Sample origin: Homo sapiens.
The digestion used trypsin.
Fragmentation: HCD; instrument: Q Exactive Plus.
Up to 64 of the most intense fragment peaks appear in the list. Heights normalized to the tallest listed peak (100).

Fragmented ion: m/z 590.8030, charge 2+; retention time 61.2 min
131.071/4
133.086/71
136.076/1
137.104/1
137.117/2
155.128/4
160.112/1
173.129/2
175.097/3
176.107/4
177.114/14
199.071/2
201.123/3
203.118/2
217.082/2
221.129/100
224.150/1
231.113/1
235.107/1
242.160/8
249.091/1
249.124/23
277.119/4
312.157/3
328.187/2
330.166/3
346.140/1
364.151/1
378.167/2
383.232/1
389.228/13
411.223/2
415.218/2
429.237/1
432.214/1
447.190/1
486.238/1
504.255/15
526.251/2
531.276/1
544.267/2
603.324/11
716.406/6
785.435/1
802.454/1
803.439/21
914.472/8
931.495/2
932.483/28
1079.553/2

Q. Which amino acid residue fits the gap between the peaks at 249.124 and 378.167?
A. The two peaks differ by 129.043; this matches glutamate (E), residue mass 129.043.

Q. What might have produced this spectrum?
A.
#1 TFESLVDFSK[+8.0142] - 0.99

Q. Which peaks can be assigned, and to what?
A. a2 at 221.129; y8 at 932.483; b2 at 249.124; y7 at 803.439; y4 at 504.255; y3 at 389.228; y5 at 603.324; y8-H2O at 914.472; y2 at 242.160; y6 at 716.406; FE internal at 277.119; y1 at 155.128; SL internal at 201.123; ESL-H2O internal at 312.157; ESL internal at 330.166; SLVD internal at 415.218; y1-H2O at 137.117; b3 at 378.167; LVD internal at 328.187; SL-CO internal at 173.129; y9 at 1079.553; ES internal at 217.082; ES-H2O internal at 199.071; FES internal at 364.151; b2-H2O at 231.113; b4-H2O at 447.190; y2-H2O at 224.150; FES-H2O internal at 346.140; y7-H2O at 785.435; y9-H2O²⁺ at 531.276; FS internal at 235.107; ESLV internal at 429.237

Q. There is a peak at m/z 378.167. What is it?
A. Assignment for m/z 378.167: b3, i.e. the first 3 residues (TFE), charge 1+.

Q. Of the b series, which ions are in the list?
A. b2 and b3.

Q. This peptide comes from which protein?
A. Hydroxyacyl-coenzyme A dehydrogenase, mitochondrial (HADH, Q16836), residues 193 to 202.

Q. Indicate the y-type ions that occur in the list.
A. y1, y2, y3, y4, y5, y6, y7, y8 and y9.